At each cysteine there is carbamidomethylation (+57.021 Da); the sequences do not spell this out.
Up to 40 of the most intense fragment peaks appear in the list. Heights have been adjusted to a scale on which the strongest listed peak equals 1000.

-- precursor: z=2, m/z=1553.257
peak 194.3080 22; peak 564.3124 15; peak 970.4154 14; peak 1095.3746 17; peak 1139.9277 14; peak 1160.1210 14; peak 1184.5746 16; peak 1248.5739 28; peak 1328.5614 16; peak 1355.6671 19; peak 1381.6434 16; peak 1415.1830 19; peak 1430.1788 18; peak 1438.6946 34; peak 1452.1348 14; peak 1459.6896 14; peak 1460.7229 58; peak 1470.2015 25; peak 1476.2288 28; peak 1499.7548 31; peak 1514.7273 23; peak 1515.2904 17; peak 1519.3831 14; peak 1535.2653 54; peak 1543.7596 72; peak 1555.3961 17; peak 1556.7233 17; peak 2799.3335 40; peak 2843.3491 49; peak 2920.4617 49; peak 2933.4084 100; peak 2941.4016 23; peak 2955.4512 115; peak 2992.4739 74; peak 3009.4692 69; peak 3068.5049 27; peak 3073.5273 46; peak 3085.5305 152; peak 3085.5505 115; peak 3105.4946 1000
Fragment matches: 564.3124 [y5], 1184.5746 [y13], 2843.3491 [b28], 970.4154 [b9-NH3], 1470.2015 [b29-NH3^2], 3105.4946 [precursor]
Rank 1: LADQCTGLQGFLVFHSFGGGTGSGFTSLLM (possible)

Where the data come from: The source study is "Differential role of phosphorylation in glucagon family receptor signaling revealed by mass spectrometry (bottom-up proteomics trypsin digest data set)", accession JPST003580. This one is from Homo sapiens. Proteins were subjected to digestion with trypsin.